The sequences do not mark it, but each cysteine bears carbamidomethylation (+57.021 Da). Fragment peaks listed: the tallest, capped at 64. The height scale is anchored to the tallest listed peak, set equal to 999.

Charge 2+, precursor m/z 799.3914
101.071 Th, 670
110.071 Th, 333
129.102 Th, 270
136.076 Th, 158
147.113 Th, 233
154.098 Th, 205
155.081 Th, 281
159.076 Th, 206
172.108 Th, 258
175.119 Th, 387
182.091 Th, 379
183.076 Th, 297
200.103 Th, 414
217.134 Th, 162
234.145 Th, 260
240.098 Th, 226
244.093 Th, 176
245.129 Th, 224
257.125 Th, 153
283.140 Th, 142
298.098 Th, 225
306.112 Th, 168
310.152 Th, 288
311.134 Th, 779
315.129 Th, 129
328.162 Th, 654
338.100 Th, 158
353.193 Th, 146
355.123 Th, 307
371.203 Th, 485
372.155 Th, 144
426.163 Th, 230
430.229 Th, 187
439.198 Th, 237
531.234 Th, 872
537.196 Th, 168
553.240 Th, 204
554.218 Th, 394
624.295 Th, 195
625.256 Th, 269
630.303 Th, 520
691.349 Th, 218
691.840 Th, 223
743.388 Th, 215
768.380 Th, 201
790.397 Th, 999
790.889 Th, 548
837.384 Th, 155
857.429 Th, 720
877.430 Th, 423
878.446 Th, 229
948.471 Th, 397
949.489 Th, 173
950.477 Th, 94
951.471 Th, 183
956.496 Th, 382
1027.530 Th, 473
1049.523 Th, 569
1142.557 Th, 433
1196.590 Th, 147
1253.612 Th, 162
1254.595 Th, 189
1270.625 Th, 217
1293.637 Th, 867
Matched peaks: 147.113 (y_1 +K), 234.145 (y_2 +S), 371.203 (y_3 +H), 531.234 (y_4 +C), 630.303 (y_5 +V), 743.388 (y_6 +I), 857.429 (y_7 +N), 956.496 (y_8 +V), 1027.530 (y_9 +A), 1142.557 (y_10 +D), 1270.625 (y_11 +Q), 200.103 (b_2 +QA), 328.162 (b_3 +Q), 129.102 (y_1-H2O), 353.193 (y_3-H2O), 182.091 (b_2-H2O), 183.076 (b_2-NH3), 310.152 (b_3-H2O), 311.134 (b_3-NH3), 439.198 (b_4-NH3), 553.240 (b_5-H2O), 554.218 (b_5-NH3), 625.256 (b_6-NH3), 837.384 (b_8-H2O), 950.477 (b_9-H2O), 101.071 (a_1), 172.108 (a_2), 244.093 (internal QD), 257.125 (internal QQ), 298.098 (internal CH), 315.129 (internal QDA), 110.071 (imm H)
Top hit: QAQQDAVNIVCHSK
Est. probability: 0.99
Mods: only the fixed ones
Theoretical neutral mass: 1596.7678 Da
Precursor error: +0.3 ppm
Explained intensity: 56%
Bonds covered: 12 of 13
Protein match: 26S proteasome non-ATPase regulatory subunit 4 (PSMD4, P55036)
Protein positions: 27-40
Residues the ladder does not order: Q1-A2

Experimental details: The sample derives from Homo sapiens. Conditions of this sample: run type: fraction series; strain: MHCC97H; material: cells; health: hepatocellular carcinoma; method: Q Exactive, data-dependent LC-MS/MS. Fragmentation mode: HCD.